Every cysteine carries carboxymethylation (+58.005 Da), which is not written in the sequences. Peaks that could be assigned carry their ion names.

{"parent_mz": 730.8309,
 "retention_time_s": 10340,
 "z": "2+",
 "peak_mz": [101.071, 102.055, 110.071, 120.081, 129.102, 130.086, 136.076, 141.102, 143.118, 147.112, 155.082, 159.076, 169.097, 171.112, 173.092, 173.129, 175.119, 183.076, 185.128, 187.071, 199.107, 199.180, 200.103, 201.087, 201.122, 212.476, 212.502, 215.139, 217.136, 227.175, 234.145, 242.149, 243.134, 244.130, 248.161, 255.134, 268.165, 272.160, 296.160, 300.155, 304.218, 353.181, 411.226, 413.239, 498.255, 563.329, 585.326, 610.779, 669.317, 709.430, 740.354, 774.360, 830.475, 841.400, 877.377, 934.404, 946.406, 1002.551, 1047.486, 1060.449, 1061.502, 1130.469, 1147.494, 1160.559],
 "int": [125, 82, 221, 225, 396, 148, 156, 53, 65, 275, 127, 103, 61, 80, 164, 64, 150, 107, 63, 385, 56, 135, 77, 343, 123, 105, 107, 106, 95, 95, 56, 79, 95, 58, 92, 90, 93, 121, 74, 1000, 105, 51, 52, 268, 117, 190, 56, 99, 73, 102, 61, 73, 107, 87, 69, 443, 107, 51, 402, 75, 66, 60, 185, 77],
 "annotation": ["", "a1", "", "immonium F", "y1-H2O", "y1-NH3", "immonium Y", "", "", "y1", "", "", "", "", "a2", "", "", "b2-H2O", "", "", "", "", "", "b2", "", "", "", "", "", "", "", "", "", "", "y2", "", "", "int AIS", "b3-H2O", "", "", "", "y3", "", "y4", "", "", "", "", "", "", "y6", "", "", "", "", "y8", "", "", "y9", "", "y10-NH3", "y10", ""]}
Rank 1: EAISNGDFESYTK
Confidence: 99%
Modifications: none; Molecular formula: C63H93N15O25; Share of listed intensity explained: 32%; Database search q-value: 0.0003; Observed mass: 1459.647 Da; Specificity: one end was not made by the enzyme; Order not shown by the fragments: E1-A2, G6-D7, F8-E9

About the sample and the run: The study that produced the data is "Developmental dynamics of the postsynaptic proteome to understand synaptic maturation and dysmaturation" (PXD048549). The study's record names Callithrix jacchus and Mus musculus. The digesting enzyme was trypsin. Tandem mass spectra were obtained on Q Exactive HF-X by means of HCD fragmentation.